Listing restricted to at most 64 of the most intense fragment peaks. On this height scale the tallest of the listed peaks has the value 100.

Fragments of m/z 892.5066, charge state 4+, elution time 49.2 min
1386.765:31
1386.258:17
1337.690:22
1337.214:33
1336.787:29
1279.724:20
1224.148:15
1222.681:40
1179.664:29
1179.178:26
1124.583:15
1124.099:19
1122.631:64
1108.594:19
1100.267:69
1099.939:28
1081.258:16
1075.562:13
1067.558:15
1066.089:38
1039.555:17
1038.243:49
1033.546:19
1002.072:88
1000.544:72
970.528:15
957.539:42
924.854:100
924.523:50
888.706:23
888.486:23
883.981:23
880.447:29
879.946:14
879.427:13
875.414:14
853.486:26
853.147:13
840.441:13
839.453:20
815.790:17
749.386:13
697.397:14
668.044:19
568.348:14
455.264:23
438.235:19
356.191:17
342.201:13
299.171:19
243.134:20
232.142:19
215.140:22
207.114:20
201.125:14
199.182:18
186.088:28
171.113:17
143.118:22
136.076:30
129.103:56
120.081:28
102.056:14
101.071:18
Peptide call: VGIGQLEVVDLSILEPVKAGLYEEITRVKGEGR (0.90)
Mods: none
Molecular formula: C159H268N42O50
Calculated monoisotopic mass: 3565.9719 Da
Mass error: +7.1 ppm
Bond coverage: 14 of 32
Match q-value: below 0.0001
Residues the ladder does not order: V1-G2, G4-Q5, V9-D10, P16-K18, A19-E31, G32-R33
Explained peaks: 232.14 is y2; 839.45 is y15^2; 668.04 is y18^3; 1066.09 is y19^2; 1122.63 is y20^2; 1179.18 is y21^2; 1222.68 is y22^2; 853.15 is y23^3; 1386.26 is y25^2; 924.52 is y25^3; 957.54 is y26^3; 1000.54 is y27^3; 1038.24 is y28^3; 1099.94 is y30^3; 853.49 is y31^4; 455.26 is b5; 568.35 is b6; 697.40 is b7; 438.24 is b5-NH3; 129.10 is a2; 299.17 is internal IGQ; 342.20 is internal LEV; 101.07 is imm(Q); 102.06 is imm(E); 136.08 is imm(Y); 924.85 is y25^3 isotope; 1100.27 is y30^3 isotope; 1386.77 is y25^2 isotope

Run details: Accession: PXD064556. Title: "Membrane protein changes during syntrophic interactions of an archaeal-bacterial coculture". Species in the dataset: Nitratidesulfovibrio vulgaris str. Hildenborough and Methanococcus maripaludis S2. Sample details: material: whole cells; medium: CCMA medium, anaerobic, 37 °C; time: stationary phase. The proteins underwent trypsin digestion. Fragment spectra were generated by HCD and measured on Orbitrap Exploris 480.